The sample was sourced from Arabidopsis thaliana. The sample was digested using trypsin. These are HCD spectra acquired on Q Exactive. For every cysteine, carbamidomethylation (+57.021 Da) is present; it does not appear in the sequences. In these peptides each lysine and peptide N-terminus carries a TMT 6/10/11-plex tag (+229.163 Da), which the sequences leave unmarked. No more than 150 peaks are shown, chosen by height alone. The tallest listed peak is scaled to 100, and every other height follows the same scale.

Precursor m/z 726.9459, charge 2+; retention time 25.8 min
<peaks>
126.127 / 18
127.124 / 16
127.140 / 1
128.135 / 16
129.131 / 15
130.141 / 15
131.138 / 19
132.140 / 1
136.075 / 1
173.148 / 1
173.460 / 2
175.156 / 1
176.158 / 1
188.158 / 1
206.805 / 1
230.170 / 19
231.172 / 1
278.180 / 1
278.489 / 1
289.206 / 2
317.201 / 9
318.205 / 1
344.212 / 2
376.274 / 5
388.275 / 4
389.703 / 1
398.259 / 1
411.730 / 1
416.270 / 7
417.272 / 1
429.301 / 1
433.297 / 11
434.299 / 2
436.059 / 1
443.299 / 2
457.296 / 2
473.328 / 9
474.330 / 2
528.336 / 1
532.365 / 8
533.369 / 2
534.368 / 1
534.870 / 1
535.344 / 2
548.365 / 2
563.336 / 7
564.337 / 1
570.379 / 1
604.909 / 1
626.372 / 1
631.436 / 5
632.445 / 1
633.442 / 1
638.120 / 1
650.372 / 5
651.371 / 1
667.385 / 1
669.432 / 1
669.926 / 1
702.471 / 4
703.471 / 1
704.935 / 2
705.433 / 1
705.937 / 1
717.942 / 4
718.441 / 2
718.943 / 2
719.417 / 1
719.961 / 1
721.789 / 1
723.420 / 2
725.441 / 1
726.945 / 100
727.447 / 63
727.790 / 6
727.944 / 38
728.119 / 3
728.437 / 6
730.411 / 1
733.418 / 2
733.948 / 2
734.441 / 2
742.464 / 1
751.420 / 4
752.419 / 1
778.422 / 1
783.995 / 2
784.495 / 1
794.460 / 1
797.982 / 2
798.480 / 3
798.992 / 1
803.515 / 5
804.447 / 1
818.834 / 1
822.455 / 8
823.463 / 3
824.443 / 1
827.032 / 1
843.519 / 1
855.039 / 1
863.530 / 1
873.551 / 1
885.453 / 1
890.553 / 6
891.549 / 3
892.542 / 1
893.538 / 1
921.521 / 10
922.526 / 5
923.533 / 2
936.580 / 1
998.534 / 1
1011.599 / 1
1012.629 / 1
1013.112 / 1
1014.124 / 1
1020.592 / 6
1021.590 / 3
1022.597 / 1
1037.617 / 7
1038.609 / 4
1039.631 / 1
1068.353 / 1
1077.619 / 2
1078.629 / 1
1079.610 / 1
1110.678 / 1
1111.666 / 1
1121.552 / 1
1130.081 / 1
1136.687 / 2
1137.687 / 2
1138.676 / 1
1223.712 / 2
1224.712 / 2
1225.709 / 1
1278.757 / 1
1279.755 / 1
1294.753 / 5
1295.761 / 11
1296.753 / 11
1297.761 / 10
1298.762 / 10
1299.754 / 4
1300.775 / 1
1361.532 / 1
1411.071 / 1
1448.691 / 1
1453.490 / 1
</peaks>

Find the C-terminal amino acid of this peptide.
Lysine, symbol K.

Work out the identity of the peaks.
* 376.274 = y1 +K
* 433.297 = y2 +G
* 532.365 = y3 +V
* 631.436 = y4 +V
* 702.471 = y5 +A
* 803.515 = y6 +T
* 890.553 = y7 +S
* 1037.617 = y8 +F
* 1136.687 = y9 +V
* 317.201 = b1 +S
* 416.270 = b2 +V
* 563.336 = b3 +F
* 650.372 = b4 +S
* 751.420 = b5 +T
* 822.455 = b6 +A
* 921.521 = b7 +V
* 1020.592 = b8 +V
* 1077.619 = b9 +G
* 398.259 = b2-H2O
* 804.447 = b6-H2O
* 289.206 = a1
* 388.275 = a2
* 535.344 = a3
* 723.420 = a5
* 794.460 = a6
* 717.942 = parent-H2O^2
* 726.945 = parent^2
* 230.170 = whole tag
* 126.127 = tag reporter
* 127.124 = tag reporter
* 127.140 = tag reporter
* 128.135 = tag reporter
* 129.131 = tag reporter
* 130.141 = tag reporter
* 131.138 = tag reporter
* 132.140 = tag reporter M+1
* 231.172 = whole tag M+1
* 318.205 = b1 M+1
* 417.272 = b2 M+1
* 434.299 = y2 M+1
* 533.369 = y3 M+1
* 534.368 = y3 M+2
* 564.337 = b3 M+1
* 632.445 = y4 M+1
* 651.371 = b4 M+1
* 703.471 = y5 M+1
* 718.441 = parent-H2O^2 M+1
* 718.943 = parent-H2O^2 M+2
* 727.447 = parent^2 M+1
* 727.944 = parent^2 M+2
* 752.419 = b5 M+1
* 823.463 = b6 M+1
* 891.549 = y7 M+1
* 922.526 = b7 M+1
* 923.533 = b7 M+2
* 1021.590 = b8 M+1
* 1022.597 = b8 M+2
* 1078.629 = b9 M+1
* 1137.687 = y9 M+1

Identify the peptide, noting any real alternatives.
SVFSTAVVGK
Confidence: 0.99
Further peaks fit a co-eluting peptide: NLICVYSK (2+), giving b2 457.296, b3 570.379, y3 626.372, y4 725.441, b4 730.411